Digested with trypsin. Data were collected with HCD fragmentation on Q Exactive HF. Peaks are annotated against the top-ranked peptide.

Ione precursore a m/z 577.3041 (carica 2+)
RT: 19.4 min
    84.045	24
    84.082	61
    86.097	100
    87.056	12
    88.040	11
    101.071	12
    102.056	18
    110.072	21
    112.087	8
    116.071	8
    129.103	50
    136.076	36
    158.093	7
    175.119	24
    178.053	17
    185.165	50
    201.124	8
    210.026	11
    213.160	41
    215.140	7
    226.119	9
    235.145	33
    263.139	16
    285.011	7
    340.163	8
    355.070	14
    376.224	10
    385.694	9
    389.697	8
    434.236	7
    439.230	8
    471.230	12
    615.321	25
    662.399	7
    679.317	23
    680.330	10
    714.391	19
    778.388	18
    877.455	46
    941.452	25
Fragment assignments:
84.08 → Imm-K-NH3
86.10 → Imm-L/I
87.06 → Imm-N
88.04 → Imm-D
112.09 → Imm-R-NH3
136.08 → Imm-Y
158.09 → y1-NH3
175.12 → y1
185.17 → a2
213.16 → b2
235.15 → internal VY-CO
263.14 → internal VY
340.16 → y5 2+
376.22 → b3
389.70 → y6 2+
439.23 → y7-CH4SO 2+
471.23 → y7 2+
615.32 → y5-CH4SO
679.32 → y5
714.39 → y6-CH4SO
778.39 → y6
877.46 → y7-CH4SO
941.45 → y7
Shortlist:
1. LVYVNKM[Oxidation]DR 0.98
PTMs: oxidation on M7
Calculated mass: 1152.5961 Da
Matched intensity: 72%
Cleavages seen: 4 of 8
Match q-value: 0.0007
Precursor neutral mass: 1152.594 Da